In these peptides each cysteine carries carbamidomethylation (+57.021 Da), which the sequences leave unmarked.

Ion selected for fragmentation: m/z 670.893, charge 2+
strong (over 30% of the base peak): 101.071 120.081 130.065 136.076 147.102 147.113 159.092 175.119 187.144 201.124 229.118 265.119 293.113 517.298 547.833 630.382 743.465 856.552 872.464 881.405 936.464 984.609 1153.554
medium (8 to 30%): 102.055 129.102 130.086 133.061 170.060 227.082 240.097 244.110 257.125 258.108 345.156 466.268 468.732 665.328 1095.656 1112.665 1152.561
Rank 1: VEQGALILGEALK (very strong)
Elemental formula: C60H105N15O19
Share of listed intensity explained: 46%
Cleavages seen: 7 of 12
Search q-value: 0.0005
Residues whose order the peaks leave open: V1-E2, G4-A5, G9-L12
Interpreted peaks: {"Imm-Q": 101.071, "Imm-E": 102.055, "y1-H2O": 129.102, "y1-NH3": 130.086, "y1": 147.113, "a2": 201.124, "b2": 229.118, "internal GEA-H2O": 240.097, "internal QGA": 257.125, "internal GEA": 258.108, "y5": 517.298, "y11-H2O^2": 547.833, "y6": 630.382, "y7": 743.465, "y8": 856.552, "y10": 984.609, "y11": 1112.665}

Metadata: The peptides result from digestion with trypsin. Acquisition: HCD on Q Exactive HF.